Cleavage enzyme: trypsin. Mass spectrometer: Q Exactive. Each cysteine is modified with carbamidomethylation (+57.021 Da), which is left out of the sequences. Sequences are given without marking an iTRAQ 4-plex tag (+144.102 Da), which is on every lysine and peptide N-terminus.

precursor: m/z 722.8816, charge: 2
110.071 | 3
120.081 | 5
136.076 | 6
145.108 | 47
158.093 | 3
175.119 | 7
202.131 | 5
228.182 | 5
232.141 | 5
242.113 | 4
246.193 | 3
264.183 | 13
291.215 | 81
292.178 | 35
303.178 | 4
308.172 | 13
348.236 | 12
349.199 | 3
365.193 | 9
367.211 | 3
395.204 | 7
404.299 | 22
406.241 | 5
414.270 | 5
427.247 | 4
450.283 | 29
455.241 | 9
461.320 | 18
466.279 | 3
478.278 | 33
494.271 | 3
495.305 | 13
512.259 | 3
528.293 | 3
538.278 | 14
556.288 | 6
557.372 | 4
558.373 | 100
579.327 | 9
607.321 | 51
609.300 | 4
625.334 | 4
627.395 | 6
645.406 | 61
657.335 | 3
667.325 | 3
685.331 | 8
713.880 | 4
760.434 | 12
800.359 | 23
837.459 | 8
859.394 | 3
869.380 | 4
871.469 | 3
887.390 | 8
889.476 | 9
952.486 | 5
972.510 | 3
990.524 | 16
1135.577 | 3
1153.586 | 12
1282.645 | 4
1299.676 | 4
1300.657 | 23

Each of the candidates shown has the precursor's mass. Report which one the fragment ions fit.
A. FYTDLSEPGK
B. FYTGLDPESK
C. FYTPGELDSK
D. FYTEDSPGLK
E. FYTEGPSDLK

FYTEDSPGLK (D). Ion matches (b and y): 8 for A, 7 for B, 8 for C, 15 for D and 10 for E.

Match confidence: near certain
Assigned peaks: y1 (291.22), y2 (404.30), y3 (461.32), y4 (558.37), y5 (645.41), y6 (760.43), y7 (889.48), y8 (990.52), y9 (1153.59), b1 (292.18), b2 (455.24), b3 (556.29), b4 (685.33), b5 (800.36), b6 (887.39), y5-H2O (627.40), y7-H2O (871.47), y8-H2O (972.51), y9-H2O (1135.58), b3-H2O (538.28), b4-H2O (667.33), b6-H2O (869.38), a1 (264.18), a2 (427.25), a3 (528.29), a4 (657.34), a6 (859.39), precursor-H2O 2+ (713.88), internal-SPG (242.11), imm. F (120.08), imm. Y (136.08), intact tag (145.11)